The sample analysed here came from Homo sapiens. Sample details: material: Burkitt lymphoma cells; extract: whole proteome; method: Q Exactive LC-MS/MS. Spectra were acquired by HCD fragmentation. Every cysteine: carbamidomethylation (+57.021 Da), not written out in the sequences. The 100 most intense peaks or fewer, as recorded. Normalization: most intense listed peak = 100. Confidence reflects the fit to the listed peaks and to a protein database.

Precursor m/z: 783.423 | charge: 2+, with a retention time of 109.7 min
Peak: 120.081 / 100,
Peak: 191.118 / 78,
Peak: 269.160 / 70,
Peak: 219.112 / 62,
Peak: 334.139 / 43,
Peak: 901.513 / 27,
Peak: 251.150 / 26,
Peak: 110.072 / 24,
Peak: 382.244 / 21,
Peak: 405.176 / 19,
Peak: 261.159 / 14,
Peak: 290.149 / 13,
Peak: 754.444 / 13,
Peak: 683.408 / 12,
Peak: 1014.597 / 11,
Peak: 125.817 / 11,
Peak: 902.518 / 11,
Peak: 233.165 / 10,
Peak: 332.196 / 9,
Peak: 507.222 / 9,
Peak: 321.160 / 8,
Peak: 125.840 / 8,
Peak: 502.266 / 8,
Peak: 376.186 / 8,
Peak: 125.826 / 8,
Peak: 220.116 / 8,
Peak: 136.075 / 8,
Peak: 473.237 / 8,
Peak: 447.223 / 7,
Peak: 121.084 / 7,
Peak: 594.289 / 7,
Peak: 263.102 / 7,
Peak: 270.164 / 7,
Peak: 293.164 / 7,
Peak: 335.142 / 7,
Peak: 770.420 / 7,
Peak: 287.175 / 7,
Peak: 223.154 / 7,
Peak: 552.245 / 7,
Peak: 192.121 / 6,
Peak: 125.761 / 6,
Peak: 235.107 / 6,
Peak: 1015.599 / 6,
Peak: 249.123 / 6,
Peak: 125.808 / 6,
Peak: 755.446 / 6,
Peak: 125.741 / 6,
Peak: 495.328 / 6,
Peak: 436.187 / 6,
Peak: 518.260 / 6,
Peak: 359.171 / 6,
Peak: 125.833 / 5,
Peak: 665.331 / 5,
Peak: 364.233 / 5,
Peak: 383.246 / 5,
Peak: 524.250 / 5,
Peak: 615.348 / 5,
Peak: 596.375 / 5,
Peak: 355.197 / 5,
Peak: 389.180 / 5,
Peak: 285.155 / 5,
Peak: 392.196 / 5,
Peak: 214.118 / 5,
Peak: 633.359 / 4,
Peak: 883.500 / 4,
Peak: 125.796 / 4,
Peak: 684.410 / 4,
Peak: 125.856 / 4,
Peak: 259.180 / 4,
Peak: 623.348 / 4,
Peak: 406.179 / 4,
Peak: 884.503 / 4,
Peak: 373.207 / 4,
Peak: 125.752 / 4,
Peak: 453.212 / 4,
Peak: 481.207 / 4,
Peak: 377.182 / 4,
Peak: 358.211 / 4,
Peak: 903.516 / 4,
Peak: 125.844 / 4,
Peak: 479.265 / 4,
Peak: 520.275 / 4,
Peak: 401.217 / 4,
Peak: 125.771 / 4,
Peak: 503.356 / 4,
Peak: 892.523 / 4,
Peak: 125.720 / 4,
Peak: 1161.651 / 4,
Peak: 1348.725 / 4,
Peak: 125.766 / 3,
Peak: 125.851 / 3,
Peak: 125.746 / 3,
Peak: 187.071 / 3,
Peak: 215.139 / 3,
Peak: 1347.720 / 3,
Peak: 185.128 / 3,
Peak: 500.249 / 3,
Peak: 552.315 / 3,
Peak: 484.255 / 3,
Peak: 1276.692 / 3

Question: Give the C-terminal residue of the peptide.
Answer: Leucine or isoleucine, i.e. L/I.

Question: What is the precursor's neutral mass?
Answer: 1564.831 Da, the result of (m/z minus 1.00728) times 2.

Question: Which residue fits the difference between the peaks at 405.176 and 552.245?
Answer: Taking the difference yields 147.069, in agreement with phenylalanine (F), residue mass 147.068.

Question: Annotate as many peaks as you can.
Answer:
* 110.07 = Imm-H
* 120.08 = Imm-F
* 121.08 = Imm-F isotope
* 187.07 = internal AD
* 191.12 = a2
* 192.12 = a2 isotope
* 215.14 = internal TI
* 219.11 = b2
* 220.12 = b2 isotope
* 233.17 = internal FL-CO
* 235.11 = internal DF-CO
* 251.15 = y2-H2O
* 261.16 = internal FL
* 263.10 = internal DF
* 269.16 = y2
* 270.16 = y2 isotope
* 290.15 = b3
* 332.20 = internal LFA
* 334.14 = internal FAD
* 335.14 = internal FAD isotope
* 364.23 = y3-H2O
* 373.21 = internal ASTI
* 376.19 = internal DFL
* 377.18 = a4
* 382.24 = y3
* 383.25 = y3 isotope
* 405.18 = b4
* 406.18 = b4 isotope
* 447.22 = internal ADFL
* 479.27 = internal FLFA
* 481.21 = internal FADF
* 495.33 = y4
* 524.25 = a5
* 552.25 = b5
* 596.38 = y5
* 665.33 = b6
* 683.41 = y6
* 684.41 = y6 isotope
* 754.44 = y7
* 755.45 = y7 isotope
* 883.50 = y8-H2O
* 884.50 = y8-H2O isotope
* 901.51 = y8
* 902.52 = y8 isotope
* 903.52 = y8 2nd isotope
* 1014.60 = y9
* 1015.60 = y9 isotope
* 1276.69 = y11
* 1347.72 = y12
* 1348.73 = y12 isotope

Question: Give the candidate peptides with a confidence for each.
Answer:
- AFADFLFASTILHL [99%]

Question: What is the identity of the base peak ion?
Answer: At m/z 120.081: Imm-F, corresponding to the immonium ion of phenylalanine.

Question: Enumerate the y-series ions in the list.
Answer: y2, y3, y4, y5, y6, y7, y8, y9, y11 and y12.

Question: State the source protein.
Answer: Dolichyl-diphosphooligosaccharide--protein glycosyltransferase subunit DAD1 (DAD1, P61803), residues 93 to 106.